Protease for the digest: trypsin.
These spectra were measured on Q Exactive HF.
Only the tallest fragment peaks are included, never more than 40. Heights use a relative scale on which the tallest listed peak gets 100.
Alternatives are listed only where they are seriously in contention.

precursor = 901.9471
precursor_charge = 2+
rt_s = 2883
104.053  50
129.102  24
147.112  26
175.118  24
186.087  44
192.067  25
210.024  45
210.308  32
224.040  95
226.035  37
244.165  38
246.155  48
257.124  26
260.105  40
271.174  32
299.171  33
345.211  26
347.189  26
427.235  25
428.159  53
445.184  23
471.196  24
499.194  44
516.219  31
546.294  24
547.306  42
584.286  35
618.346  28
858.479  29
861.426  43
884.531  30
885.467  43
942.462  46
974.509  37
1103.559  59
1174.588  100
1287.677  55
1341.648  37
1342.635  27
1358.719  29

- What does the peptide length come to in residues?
  18 residues long.

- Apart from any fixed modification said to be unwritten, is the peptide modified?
  No, nothing to report.

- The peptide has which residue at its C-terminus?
  The residue is lysine (K).

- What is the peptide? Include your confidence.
  AGMANALAELNEASLAEK (prob. 99%)

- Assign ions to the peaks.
  147.112 is y1, 347.189 is y3, 547.306 is y5, 618.346 is y6, 861.426 is y8, 974.509 is y9, 1103.559 is y10, 1174.588 is y11, 1287.677 is y12, 1358.719 is y13, 260.105 is b3, 445.184 is b5, 516.219 is b6, 942.462 is b10, 129.102 is y1-18, 428.159 is b5-17, 499.194 is b6-17, 186.087 is int(AN), 257.124 is int(ANA), 299.171 is int(NAL), 104.053 is Imm-M

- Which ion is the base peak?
  You are looking at y11 at m/z 1174.588, which corresponds to the last 11 residues (AELNEASLAEK), charge 1+.